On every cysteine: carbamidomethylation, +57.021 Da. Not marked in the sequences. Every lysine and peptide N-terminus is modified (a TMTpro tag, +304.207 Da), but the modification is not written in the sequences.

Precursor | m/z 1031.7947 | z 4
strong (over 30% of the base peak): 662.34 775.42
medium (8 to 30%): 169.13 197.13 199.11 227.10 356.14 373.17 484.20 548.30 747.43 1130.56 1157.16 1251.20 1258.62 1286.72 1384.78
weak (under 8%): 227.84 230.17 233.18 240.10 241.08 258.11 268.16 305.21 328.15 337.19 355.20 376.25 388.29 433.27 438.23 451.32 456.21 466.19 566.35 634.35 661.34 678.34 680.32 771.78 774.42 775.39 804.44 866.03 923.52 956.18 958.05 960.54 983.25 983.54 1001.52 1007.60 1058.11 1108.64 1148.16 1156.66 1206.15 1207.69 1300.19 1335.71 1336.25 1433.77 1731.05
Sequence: AGDNIPEEQPVASTPTTVS(ph)DGENKKDK
Match probability: 95%
Calculated monoisotopic mass: 4123.1468 Da; Matched intensity: 87%; Cleavages seen: 14 of 26; Protein: Thioredoxin-related transmembrane protein 2 (TMX2, Q9Y320); Species: Homo sapiens; Precursor neutral mass: 4123.150 Da; Stretches of unproven order: P6-E7, P10-V11, S13-T14, P15-D20, G21-K25
Ion assignments: y1 = 451.32 | y2 = 566.35 | y7 = 1731.05 | y7++ = 866.03 | y13++ = 1206.15 | y13+++ = 804.44 | y15++ = 1300.19 | y16++ = 1335.71 | y18++ = 1433.77 | y18+++ = 956.18 | b1 = 376.25 | b2 = 433.27 | b3 = 548.30 | b4 = 662.34 | b5 = 775.42 | b7 = 1001.52 | b8 = 1130.56 | b9 = 1258.62 | y9-H3PO4++ = 958.05 | y10-H3PO4++ = 1007.60 | y11-H3PO4++ = 1058.11 | y12-H3PO4++ = 1108.64 | y13-H3PO4++ = 1157.16 | y14-H3PO4++ = 1207.69 | y15-H3PO4++ = 1251.20 | y16-H3PO4++ = 1286.72 | y17-H3PO4++ = 1336.25 | y18-H3PO4++ = 1384.78 | a4 = 634.35 | a5 = 747.43 | internal PV-CO = 169.13 | internal PV = 197.13 | internal TP = 199.11 | internal PE = 227.10 | internal EQ-H2O = 240.10 | internal EQ = 258.11 | internal PVA = 268.16 | internal PVAS = 355.20 | internal PEE = 356.14 | internal PEEQ = 484.20 | internal PEEQPV = 680.32 | cleaved tag = 305.21

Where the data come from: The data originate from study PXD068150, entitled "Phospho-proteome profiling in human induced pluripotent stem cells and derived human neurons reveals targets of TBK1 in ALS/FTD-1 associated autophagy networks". The sample was obtained from Homo sapiens. Sample conditions: method: TMTpro 18-plex, Orbitrap HCD MS2. Proteins were proteolysed with trypsin. Fragment ions were generated by HCD.